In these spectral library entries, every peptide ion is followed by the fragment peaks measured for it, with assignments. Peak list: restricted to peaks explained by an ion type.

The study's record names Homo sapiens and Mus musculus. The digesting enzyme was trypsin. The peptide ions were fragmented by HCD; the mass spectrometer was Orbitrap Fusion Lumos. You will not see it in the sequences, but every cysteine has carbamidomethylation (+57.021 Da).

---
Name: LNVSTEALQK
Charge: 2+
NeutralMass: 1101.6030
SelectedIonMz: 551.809
mz: [147.113, 186.124, 187.108, 200.140, 211.108, 214.119, 228.134, 242.150, 257.161, 258.145, 275.172, 302.135, 310.177, 327.203, 388.256, 389.167, 396.224, 397.209, 414.235, 459.293, 543.292, 570.325, 588.335, 671.372, 689.383, 715.362, 758.405, 759.391, 776.415, 857.473, 858.460, 875.483, 972.500, 989.526]
intensity: [4.5, 7.2, 1.5, 7.6, 15.7, 3.4, 81.3, 1.6, 3.5, 5.4, 8.7, 2.3, 1.4, 10.7, 7.2, 4.4, 1.2, 6.5, 1.8, 11.1, 2.8, 1.2, 10.3, 1.4, 37.3, 1.2, 3.5, 1.8, 100.0, 2.2, 1.2, 73.4, 4.7, 25.3]
annotation: ["y_1", "internal NV-CO", "internal VS", "a_2", "b_2-NH3", "internal NV", "b_2", "internal LQ", "y_2-H2O", "y_2-NH3", "y_2", "internal TEA", "b_3-NH3", "b_3", "y_3", "internal STEA", "b_4-H2O", "b_4-NH3", "b_4", "y_4", "precursor-NH3(2+)", "y_5-H2O", "y_5", "y_6-H2O", "y_6", "b_7", "y_7-H2O", "y_7-NH3", "y_7", "y_8-H2O", "y_8-NH3", "y_8", "y_9-NH3", "y_9"]
Match probability: 99%